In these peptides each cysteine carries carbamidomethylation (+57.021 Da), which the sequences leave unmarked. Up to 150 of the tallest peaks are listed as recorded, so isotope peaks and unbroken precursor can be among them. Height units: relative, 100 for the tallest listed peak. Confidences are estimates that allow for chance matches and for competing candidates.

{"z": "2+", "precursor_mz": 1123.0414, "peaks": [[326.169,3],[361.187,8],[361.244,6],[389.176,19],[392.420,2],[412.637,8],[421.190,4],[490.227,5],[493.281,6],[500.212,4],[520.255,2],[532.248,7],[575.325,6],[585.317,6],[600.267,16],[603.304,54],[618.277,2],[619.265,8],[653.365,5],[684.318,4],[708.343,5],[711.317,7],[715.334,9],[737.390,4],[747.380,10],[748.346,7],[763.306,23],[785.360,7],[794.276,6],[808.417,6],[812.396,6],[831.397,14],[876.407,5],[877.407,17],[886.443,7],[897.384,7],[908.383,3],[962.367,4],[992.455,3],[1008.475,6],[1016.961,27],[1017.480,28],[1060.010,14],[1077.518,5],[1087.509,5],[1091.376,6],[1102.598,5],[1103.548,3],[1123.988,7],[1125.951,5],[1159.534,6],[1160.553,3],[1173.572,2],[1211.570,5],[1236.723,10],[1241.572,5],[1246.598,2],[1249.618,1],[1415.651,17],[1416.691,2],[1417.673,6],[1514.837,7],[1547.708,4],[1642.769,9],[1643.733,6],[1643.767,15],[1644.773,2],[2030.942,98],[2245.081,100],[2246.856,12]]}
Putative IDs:
1) TIPYQPMPASSPVICAGGQDR (confidence 99%)
Modifications: only the fixed ones
Formula: C96H153N27O31S2
Theoretical neutral mass: 2244.0667 Da
Mass error: +0.7 ppm
Share of listed intensity explained: 34%
Backbone bonds with an ion: 10 of 20
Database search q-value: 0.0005
Source protein: Poly(rC)-binding protein 1 (Pcbp1, P60335)
Organism: Mus musculus
Precursor neutral mass: 2244.068 Da
Order taken from the database: T1-I2, P3-Q5, P6-M7, P8-A9, P12-V13, G17-R21
Marked peaks:
532.248: y5
603.304: b5
763.306: y7
831.397: b7
876.407: y8
877.407: y17-NH3 2+
1159.534: y11
1173.572: b11
1246.598: y12
1642.769: b15
1643.767: b15 isotope
1644.773: b15 2nd isotope
2030.942: y19

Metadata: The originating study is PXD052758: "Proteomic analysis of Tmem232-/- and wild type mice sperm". Organism: Mus musculus. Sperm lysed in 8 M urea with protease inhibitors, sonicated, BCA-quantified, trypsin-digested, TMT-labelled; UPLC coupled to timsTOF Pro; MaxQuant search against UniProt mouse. Sample conditions: material: sperm from caudal epididymis; time: 8 weeks old; multiplexed genotypes: Tmem232 knockout and wild type. The sample was digested using trypsin. Analysis was carried out on timsTOF Pro. Multiply charged fragments may be listed at their singly charged m/z, since the data were charge-deconvoluted.